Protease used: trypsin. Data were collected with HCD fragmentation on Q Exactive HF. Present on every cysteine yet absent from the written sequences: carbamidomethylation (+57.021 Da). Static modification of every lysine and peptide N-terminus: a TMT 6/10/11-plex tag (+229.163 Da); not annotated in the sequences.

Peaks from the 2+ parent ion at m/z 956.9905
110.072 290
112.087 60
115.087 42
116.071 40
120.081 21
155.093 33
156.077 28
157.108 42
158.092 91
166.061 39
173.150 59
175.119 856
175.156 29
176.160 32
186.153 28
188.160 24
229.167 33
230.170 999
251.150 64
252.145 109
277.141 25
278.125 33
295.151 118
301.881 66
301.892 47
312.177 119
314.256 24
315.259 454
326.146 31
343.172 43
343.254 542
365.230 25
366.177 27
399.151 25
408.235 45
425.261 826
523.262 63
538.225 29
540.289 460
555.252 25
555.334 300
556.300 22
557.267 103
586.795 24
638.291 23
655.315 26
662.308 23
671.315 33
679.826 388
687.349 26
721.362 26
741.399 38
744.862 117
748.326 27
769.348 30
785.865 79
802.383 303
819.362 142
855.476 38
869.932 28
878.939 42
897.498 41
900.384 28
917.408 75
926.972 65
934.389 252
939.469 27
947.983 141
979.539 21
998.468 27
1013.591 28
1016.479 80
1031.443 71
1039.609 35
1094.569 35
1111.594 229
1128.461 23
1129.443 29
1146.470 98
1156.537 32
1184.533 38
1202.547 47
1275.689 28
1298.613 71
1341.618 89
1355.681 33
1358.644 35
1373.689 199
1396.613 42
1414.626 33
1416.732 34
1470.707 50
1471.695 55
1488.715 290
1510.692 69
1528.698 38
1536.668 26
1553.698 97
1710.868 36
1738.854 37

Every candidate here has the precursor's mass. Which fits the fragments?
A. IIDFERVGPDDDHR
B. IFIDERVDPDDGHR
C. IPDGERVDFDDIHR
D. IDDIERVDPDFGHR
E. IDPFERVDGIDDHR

IPDGERVDFDDIHR (C).

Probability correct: 0.99
Identified fragments: imm H at 110.07, imm R-NH3 at 112.09, imm F at 120.08, y1-H2O at 157.11, y1-NH3 at 158.09, y1 at 175.12, whole tag at 230.17, internal IH at 251.15, y2-NH3 at 295.15, y2 at 312.18, a1 at 315.26, internal GER at 343.17, b1 at 343.25, internal DIH at 366.18, internal PDGE at 399.15, y3-NH3 at 408.24, y3 at 425.26, y4-NH3 at 523.26, y4 at 540.29, internal PDGER at 555.25, b3 at 555.33, b8^2 at 556.30, y9^2 at 586.80, y5-NH3 at 638.29, y5 at 655.32, y11-NH3^2 at 671.32, y11^2 at 679.83, b10^2 at 687.35, b5 at 741.40, b11^2 at 744.86, y13^2 at 785.87, y6 at 802.38, b13^2 at 869.93, b6 at 897.50, y7-NH3 at 900.38, y7 at 917.41, precursor-H2O^2 at 947.98, b7-NH3 at 979.54, y8-H2O at 998.47, y8 at 1016.48, b8-NH3 at 1094.57, b8 at 1111.59, y11-NH3 at 1341.62, b10-H2O at 1355.68, y11 at 1358.64, b10 at 1373.69, b11-H2O at 1470.71, b11-NH3 at 1471.70, b11 at 1488.72, y13-NH3 at 1553.70, a13 at 1710.87, b13 at 1738.85